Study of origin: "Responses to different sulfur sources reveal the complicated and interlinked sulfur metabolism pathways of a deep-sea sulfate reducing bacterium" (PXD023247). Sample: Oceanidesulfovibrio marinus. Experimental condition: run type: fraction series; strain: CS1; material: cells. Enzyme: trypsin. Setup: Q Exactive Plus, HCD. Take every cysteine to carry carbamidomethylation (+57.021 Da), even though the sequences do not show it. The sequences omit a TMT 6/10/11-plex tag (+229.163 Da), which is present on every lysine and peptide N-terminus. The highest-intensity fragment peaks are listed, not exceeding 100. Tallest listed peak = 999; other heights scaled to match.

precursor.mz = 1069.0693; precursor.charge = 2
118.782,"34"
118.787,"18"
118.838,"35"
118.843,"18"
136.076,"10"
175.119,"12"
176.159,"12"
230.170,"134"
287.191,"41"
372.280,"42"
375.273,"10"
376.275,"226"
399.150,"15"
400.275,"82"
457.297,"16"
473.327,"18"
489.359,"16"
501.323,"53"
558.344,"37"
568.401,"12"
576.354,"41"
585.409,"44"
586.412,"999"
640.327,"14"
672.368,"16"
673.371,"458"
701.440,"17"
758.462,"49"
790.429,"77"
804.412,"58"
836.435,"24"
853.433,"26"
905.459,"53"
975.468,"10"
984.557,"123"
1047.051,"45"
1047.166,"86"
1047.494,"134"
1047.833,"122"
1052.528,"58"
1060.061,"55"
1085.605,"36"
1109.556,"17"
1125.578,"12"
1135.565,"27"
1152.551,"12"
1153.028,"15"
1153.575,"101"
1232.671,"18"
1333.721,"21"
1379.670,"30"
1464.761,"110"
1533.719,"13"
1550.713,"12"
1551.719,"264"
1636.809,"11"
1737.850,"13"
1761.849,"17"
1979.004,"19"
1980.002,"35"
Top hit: GITGN[+0.9840]MTFTPEGDPIK (near certain, 99%)
Elemental formula: C89[13C]8H155N19[15N]2O30S | Mass error: +2.9 ppm | Share of listed intensity explained: 78% | Bonds covered: 14 of 15 | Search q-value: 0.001 | Protein match: ABC transporter substrate-binding protein (DQK91_13695, A0A6P1ZF97) | Measured neutral mass: 2136.124 Da | Order taken from the database: P10-E11
Fragment matches: y1 at 376.28 | y2 at 489.36 | y3 at 586.41 | y4 at 701.44 | y5 at 758.46 | y7 at 984.56 | y8 at 1085.61 | y9 at 1232.67 | y10 at 1333.72 | y11 at 1464.76 | y13 at 1636.81 | y14 at 1737.85 | b1 at 287.19 | b2 at 400.28 | b3 at 501.32 | b4 at 558.34 | b5 at 673.37 | b6 at 804.41 | b7 at 905.46 | b8 at 1052.53 | b9 at 1153.58 | b11 at 1379.67 | b13 at 1551.72 | b15 at 1761.85 | y3-H2O at 568.40 | b9-H2O at 1135.57 | b13-H2O at 1533.72 | a2 at 372.28 | a3 at 473.33 | a9 at 1125.58 | precursor-H2O 2+ at 1060.06 | int. PEGD at 399.15 | cleaved tag at 230.17